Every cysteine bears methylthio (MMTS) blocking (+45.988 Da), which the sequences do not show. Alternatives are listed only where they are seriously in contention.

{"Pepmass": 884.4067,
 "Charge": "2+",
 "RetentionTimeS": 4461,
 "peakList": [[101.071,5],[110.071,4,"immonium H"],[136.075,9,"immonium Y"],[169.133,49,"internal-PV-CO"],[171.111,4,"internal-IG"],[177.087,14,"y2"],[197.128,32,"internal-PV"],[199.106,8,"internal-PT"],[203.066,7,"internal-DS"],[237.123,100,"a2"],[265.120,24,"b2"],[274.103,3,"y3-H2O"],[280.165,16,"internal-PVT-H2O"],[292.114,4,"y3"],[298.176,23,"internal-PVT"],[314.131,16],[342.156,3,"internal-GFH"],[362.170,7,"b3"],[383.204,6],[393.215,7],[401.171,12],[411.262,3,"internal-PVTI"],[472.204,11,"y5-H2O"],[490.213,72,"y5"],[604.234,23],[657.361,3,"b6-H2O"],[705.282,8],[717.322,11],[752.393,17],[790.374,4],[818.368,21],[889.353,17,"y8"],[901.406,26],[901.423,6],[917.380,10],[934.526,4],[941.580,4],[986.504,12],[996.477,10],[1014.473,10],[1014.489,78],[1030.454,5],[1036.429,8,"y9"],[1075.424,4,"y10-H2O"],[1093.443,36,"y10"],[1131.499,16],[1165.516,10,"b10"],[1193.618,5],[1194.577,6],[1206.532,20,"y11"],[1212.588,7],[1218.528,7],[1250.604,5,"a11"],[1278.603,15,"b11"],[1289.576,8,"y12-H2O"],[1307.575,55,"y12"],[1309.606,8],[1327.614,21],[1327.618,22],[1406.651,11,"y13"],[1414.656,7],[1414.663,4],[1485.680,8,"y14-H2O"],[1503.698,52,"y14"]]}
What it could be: {"TYPVTIGFHCLPTDSA": 0.99}
Modified residues: only the fixed ones
Matched intensity: 62%
Backbone bonds with an ion: 11 of 15
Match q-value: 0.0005
Precursor neutral mass: 1766.799 Da
Peptide ends: one end was not made by the enzyme
Residues the ladder does not order: T1-Y2, H9-C10, P12-T13, S15-A16

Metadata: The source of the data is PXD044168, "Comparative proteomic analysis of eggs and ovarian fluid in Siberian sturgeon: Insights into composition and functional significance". Organism(s): Acipenser baerii. Comparative proteomic study of eggs and ovarian fluid collected from the same five hormonally stimulated Siberian sturgeon females in the spawning season. The aim was to characterise the protein composition of both materials and identify differentially abundant proteins and their functions. Digestion enzyme: trypsin. Acquisition instrument: Orbitrap Exploris 480.